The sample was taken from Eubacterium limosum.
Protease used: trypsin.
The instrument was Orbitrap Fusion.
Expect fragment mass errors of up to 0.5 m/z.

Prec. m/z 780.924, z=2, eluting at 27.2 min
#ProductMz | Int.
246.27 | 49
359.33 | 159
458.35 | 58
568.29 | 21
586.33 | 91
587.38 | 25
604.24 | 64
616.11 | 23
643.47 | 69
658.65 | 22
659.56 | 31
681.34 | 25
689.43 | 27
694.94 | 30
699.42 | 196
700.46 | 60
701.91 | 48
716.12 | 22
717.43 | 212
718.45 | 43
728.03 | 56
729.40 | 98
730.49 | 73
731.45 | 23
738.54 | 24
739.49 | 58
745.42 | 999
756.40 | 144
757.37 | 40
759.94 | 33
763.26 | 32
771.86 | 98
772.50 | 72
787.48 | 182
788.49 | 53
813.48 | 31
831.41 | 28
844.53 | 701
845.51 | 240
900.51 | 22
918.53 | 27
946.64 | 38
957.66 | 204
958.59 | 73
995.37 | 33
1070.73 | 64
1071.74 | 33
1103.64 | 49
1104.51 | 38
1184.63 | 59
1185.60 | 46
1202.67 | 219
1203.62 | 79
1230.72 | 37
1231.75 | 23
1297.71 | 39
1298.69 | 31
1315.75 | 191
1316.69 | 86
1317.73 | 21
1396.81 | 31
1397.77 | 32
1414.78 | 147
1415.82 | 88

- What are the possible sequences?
  TAASC[Carbamidomethyl]LIGGSNAVIVK
Match confidence: 99%

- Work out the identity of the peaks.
  - y2, 246.27
- y3, 359.33
- y4, 458.35
- b6-H2O, 586.33
- b6-H2O isotope, 587.38
- b6, 604.24
- y6, 643.47
- y13++, 659.56
- a7, 689.43
- y14++, 694.94
- b7-H2O, 699.42
- b7-H2O isotope, 700.46
- b7, 717.43
- b7 isotope, 718.45
- b8-H2O, 756.40
- b8-H2O isotope, 757.37
- parent-H2O++, 771.86
- y8, 787.48
- y8 isotope, 788.49
- b9-H2O, 813.48
- b9, 831.41
- y9, 844.53
- y9 isotope, 845.51
- b10-H2O, 900.51
- b10, 918.53
- y10, 957.66
- y10 isotope, 958.59
- y11, 1070.73
- y11 isotope, 1071.74
- b12, 1103.64
- b12 isotope, 1104.51
- b13-H2O, 1184.63
- b13, 1202.67
- b13 isotope, 1203.62
- y12, 1230.72
- y12 isotope, 1231.75
- b14-H2O, 1297.71
- b14, 1315.75
- b14 isotope, 1316.69
- b15-H2O, 1396.81
- b15-NH3, 1397.77
- b15, 1414.78
- b15 isotope, 1415.82

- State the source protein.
  Acetyl-CoA decarbonylase/synthase complex subunit delta (acsD, A0AAC9QTQ6), residues 279 to 294.

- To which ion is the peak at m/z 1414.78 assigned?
  That peak, m/z 1414.78, is b15: the first 15 residues (TAASCLIGGSNAVIV), charge 1+.

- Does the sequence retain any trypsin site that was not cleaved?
  None.